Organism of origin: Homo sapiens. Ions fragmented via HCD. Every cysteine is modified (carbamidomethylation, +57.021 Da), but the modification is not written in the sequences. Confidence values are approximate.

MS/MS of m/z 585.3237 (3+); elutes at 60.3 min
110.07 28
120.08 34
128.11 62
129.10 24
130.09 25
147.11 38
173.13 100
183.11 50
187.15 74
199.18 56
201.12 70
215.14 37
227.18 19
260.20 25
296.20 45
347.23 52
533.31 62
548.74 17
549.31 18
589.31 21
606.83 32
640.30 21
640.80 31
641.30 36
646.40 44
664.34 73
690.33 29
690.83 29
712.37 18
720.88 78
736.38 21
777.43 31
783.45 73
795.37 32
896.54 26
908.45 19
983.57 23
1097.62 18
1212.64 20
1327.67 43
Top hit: VTLLDDNSLHLWSLK 0.99
Mods: none | Calculated monoisotopic mass: 1752.9410 Da | Mass error: +4.7 ppm | Protein's organism: Homo sapiens | Observed mass: 1752.949 Da | Residues the ladder does not order: V1-T2
Annotation:
immonium H	110.07
y1-H2O	129.10
y1-NH3	130.09
y1	147.11
a2	173.13
b2-H2O	183.11
int TL-CO	187.15
int LL-CO	199.18
b2	201.12
int TL	215.14
int LL	227.18
y2	260.20
b3-H2O	296.20
y3	347.23
y4	533.31
y9^2	549.31
y10^2	606.83
y5	646.40
y11^2	664.34
y12-NH3^2	712.37
y12^2	720.88
y13^2	777.43
y6	783.45
y7	896.54
y8	983.57
y9	1097.62
y10	1212.64
y11	1327.67